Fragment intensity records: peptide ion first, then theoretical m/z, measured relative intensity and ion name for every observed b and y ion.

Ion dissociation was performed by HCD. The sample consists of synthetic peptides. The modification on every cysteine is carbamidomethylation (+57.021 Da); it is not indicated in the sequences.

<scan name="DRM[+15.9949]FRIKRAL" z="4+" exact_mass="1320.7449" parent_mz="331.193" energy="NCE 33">
<mz_values>132.102 210.089 244.171 272.135 301.868 359.240 361.674 373.878 378.764 402.913 419.171 452.298 487.335 525.816 600.419</mz_values>
<intensity_values>60 8 20 100 17 91 24 24 51 71 10 91 77 12 25</intensity_values>
<ion>"y1+" "b3++" "y4++" "b2+" "y7+++" "y3+" "b5++" "b8+++" "y6++" "y9+++" "b3+" "y7++" "y4+" "y8++" "y5+"</ion>
</scan>

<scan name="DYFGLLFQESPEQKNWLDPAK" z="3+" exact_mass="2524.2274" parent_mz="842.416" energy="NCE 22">
<mz_values>147.113 279.098 315.203 426.166 430.230 483.187 486.269 543.314 596.271 663.346 706.862 709.356 729.393 771.383 835.413 843.436 856.424 908.947 965.489 984.483 991.968 1022.031 1050.542 1106.023 1113.525 1124.076 1200.557 1325.685 1412.717</mz_values>
<intensity_values>1 40 14 13 3 18 2 2 23 29 16 20 1 16 30 6 6 100 91 2 2 20 99 1 3 72 5 1 1</intensity_values>
<ion>"y1+" "b2+" "y3+" "b3+" "y4+" "b4+" "y8++" "y5+" "b5+" "y11++" "y12++" "b6+" "y6+" "y13++" "y14++" "y7+" "b7+" "y15++" "y16++" "b8+" "b16++" "y17++" "y18++" "b18++" "b9+" "y19++" "b10+" "y11+" "y12+"</ion>
</scan>

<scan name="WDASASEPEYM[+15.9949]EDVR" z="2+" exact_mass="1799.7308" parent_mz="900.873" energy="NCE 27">
<mz_values>175.119 274.187 302.114 373.151 389.214 460.183 518.257 527.729 531.220 592.250 618.252 635.766 665.292 671.285 714.801 747.294 750.320 828.356 844.347 957.398 973.390 1054.451 1136.453 1183.494 1270.526 1283.489 1341.563 1412.531 1428.595 1499.632 1527.558 1614.659</mz_values>
<intensity_values>4 16 19 15 3 7 3 7 6 1 2 1 5 1 1 10 2 6 1 3 1 100 1 15 31 1 13 1 10 6 1 3</intensity_values>
<ion>"y1+" "y2+" "b2+" "b3+" "y3+" "b4+" "y4+" "y8++" "b5+" "y9++" "b6+" "y10++" "y5+" "y11++" "y12++" "b7+" "y13++" "y6+" "b8+" "y7+" "b9+" "y8+" "b10+" "y9+" "y10+" "b11+" "y11+" "b12+" "y12+" "y13+" "b13+" "y14+"</ion>
</scan>

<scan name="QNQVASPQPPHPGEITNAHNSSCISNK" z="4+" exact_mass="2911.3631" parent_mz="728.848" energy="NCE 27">
<mz_values>243.109 261.156 371.167 470.236 523.738 559.256 576.937 622.623 628.305 687.325 708.334 723.344 762.362 791.373 795.367 815.052 848.075 864.902 890.761 909.409 933.432 981.958 1030.484 1046.468 1143.040 1186.556</mz_values>
<intensity_values>37 5 26 15 5 5 6 7 7 93 9 14 98 68 11 85 40 27 10 14 10 12 100 6 10 7</intensity_values>
<ion>"b2+" "y2+" "b3+" "b4+" "y9++" "y10++" "y16+++" "y17+++" "b6+" "y19+++" "y6+" "y13++" "y21+++" "y22+++" "y7+" "y23+++" "y24+++" "y16++" "y25+++" "y8+" "y17++" "y18++" "y19++" "y9+" "y21++" "y22++"</ion>
</scan>

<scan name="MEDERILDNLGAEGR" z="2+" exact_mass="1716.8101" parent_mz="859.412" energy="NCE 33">
<mz_values>175.119 232.140 261.090 361.183 376.117 432.220 489.242 501.732 505.160 558.753 602.326 607.336 615.295 643.806 661.261 671.857 716.369 729.371 774.345 793.892 831.396 887.429 944.480 1002.456 1057.564 1116.499 1229.583 1286.604 1357.642 1486.684 1543.706</mz_values>
<intensity_values>10 19 3 2 3 2 6 1 1 1 4 17 1 1 7 100 52 15 1 1 10 3 13 35 11 4 2 2 3 8 2</intensity_values>
<ion>"y1+" "y2+" "b2+" "y3+" "b3+" "y4+" "y5+" "b8++" "b4+" "b9++" "y6+" "y11++" "b10++" "b11++" "b5+" "y12++" "y7+" "y13++" "b6+" "y14++" "y8+" "b7+" "y9+" "b8+" "y10+" "b9+" "b10+" "b11+" "b12+" "b13+" "b14+"</ion>
</scan>

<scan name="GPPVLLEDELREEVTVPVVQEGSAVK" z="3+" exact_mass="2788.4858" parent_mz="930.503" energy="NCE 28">
<mz_values>147.113 155.081 246.181 252.134 317.218 351.203 404.250 461.272 464.287 507.285 556.819 577.371 590.314 610.338 674.859 706.413 718.373 739.380 788.914 817.441 821.440 839.438 863.970 888.973 916.510 920.512 950.483 985.034 1013.563 1042.547 1063.567 1107.068 1112.631 1163.610 1213.679 1219.668 1220.152 1269.687 1312.747 1318.213 1477.753 1576.822 1776.938</mz_values>
<intensity_values>3 13 2 11 1 11 1 7 16 24 2 9 4 2 2 3 8 17 9 13 4 11 3 3 4 3 2 3 100 7 1 15 5 20 8 2 14 5 3 23 2 3 4</intensity_values>
<ion>"y1+" "b2+" "y2+" "b3+" "y3+" "b4+" "y4+" "y5+" "b5+" "y10++" "y11++" "b6+" "y6+" "b11++" "b12++" "b7+" "y7+" "b13++" "b14++" "y8+" "b8+" "b15++" "y16++" "b16++" "y9+" "y17++" "b9+" "y18++" "y10+" "y19++" "b10+" "y20++" "y11+" "y21++" "y12+" "b11+" "y22++" "y23++" "y13+" "y24++" "b13+" "b14+" "b16+"</ion>
</scan>

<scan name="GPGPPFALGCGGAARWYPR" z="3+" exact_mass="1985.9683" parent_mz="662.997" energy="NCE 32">
<mz_values>136.074 155.081 175.119 212.103 309.156 517.270 553.277 597.285 625.796 682.338 717.857 737.398 791.391 839.917 888.444 916.954</mz_values>
<intensity_values>25 51 23 20 20 8 6 9 50 53 66 6 32 100 10 44</intensity_values>
<ion>"Imm-Y" "b2+" "y1+" "b3+" "b4+" "y9++" "b6+" "y10++" "y11++" "y12++" "y13++" "b8+" "y14++" "y15++" "y16++" "y17++"</ion>
</scan>

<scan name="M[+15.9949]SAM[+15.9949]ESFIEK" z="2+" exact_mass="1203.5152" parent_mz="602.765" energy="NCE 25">
<mz_values>147.113 235.075 276.155 306.112 389.239 450.213 453.147 485.731 529.247 536.308 582.190 623.340 669.222 752.383 816.290 899.418 929.374 970.455 1057.487</mz_values>
<intensity_values>41 100 66 44 29 15 21 23 9 21 13 53 5 66 9 78 11 74 36</intensity_values>
<ion>"y1+" "b2+" "y2+" "b3+" "y3+" "y7++" "b4+" "y8++" "y9++" "y4+" "b5+" "y5+" "b6+" "y6+" "b7+" "y7+" "b8+" "y8+" "y9+"</ion>
</scan>

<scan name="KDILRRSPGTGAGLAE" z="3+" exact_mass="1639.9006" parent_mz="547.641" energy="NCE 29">
<mz_values>148.060 219.098 244.129 332.182 389.203 512.307 562.830 591.341 626.860 655.370 699.397 711.912 747.431 756.910</mz_values>
<intensity_values>60 37 1 1 1 1 1 1 3 53 1 100 72 2</intensity_values>
<ion>"y1+" "y2+" "b2+" "y3+" "y4+" "b9++" "b10++" "b11++" "b12++" "b13++" "y14++" "b14++" "b15++" "y15++"</ion>
</scan>

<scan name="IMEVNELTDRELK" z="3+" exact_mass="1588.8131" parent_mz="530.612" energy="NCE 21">
<mz_values>147.113 245.132 260.197 374.174 473.243 545.341 559.296 608.830 665.819 673.352 722.361 738.872 761.415</mz_values>
<intensity_values>4 12 2 3 2 1 4 11 13 100 2 51 1</intensity_values>
<ion>"y1+" "b2+" "y2+" "b3+" "b4+" "y4+" "y9++" "y10++" "b11++" "y11++" "b12++" "y12++" "y6+"</ion>
</scan>

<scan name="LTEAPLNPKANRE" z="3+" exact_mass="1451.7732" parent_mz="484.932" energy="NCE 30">
<mz_values>148.060 215.139 344.182 357.698 414.720 415.219 418.204 471.262 489.242 512.271 519.788 555.307 617.337 619.828 670.352 714.389 828.432 941.516 1038.569 1109.606</mz_values>
<intensity_values>3 18 1 6 9 4 2 3 7 2 100 63 2 60 50 36 11 4 9 1</intensity_values>
<ion>"y1+" "b2+" "b3+" "y6++" "y7++" "b4+" "y3+" "y8++" "y4+" "b5+" "y9++" "y10++" "y5+" "y11++" "y12++" "y6+" "y7+" "y8+" "y9+" "y10+"</ion>
</scan>

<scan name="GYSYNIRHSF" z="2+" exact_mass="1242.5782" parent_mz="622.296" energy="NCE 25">
<mz_values>166.086 221.092 253.118 308.124 387.206 390.177 468.738 496.241 512.254 539.757 546.278 593.786 659.362 698.314 773.405 854.416 936.469 991.474 1023.501</mz_values>
<intensity_values>8 31 24 26 4 17 24 31 100 79 42 18 28 4 63 27 42 31 84</intensity_values>
<ion>"y1+" "b2+" "y2+" "b3+" "y6++" "y3+" "y7++" "b8++" "y8++" "b9++" "y4+" "y9++" "y5+" "b6+" "y6+" "b7+" "y7+" "b8+" "y8+"</ion>
</scan>

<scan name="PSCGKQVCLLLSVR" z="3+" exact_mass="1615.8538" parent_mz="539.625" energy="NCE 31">
<mz_values>175.119 185.092 237.655 265.623 274.187 294.197 329.652 345.123 361.219 379.187 402.144 430.755 459.202 474.303 480.289 515.744 530.239 544.318 572.286 587.388 608.366 636.876 658.298 672.344 700.472 716.892 757.366 760.408 860.502 917.397 959.571 1030.481 1087.629 1143.565 1215.724 1272.746</mz_values>
<intensity_values>23 27 1 1 6 2 6 5 50 10 4 4 19 100 1 17 15 2 7 91 7 17 9 2 54 39 7 77 48 5 20 4 17 2 1 3</intensity_values>
<ion>"y1+" "b2+" "y4++" "b5++" "y2+" "y5++" "b6++" "b3+" "y3+" "b7++" "b4+" "y7++" "b8++" "y4+" "y8++" "b9++" "b5+" "y9++" "b10++" "y5+" "y10++" "y11++" "b6+" "b12++" "y6+" "y12++" "b7+" "y13++" "y7+" "b8+" "y8+" "b9+" "y9+" "b10+" "y10+" "y11+"</ion>
</scan>

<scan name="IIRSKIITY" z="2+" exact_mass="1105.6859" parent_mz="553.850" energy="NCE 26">
<mz_values>182.081 227.175 283.129 356.247 383.277 396.213 412.789 463.313 497.308 509.297 598.404 711.488 824.572 880.525 925.619</mz_values>
<intensity_values>30 6 87 6 4 8 28 64 3 2 15 40 100 6 4</intensity_values>
<ion>"y1+" "b2+" "y2+" "b6++" "b3+" "y3+" "b7++" "b8++" "y8++" "y4+" "b5+" "b6+" "b7+" "y7+" "b8+"</ion>
</scan>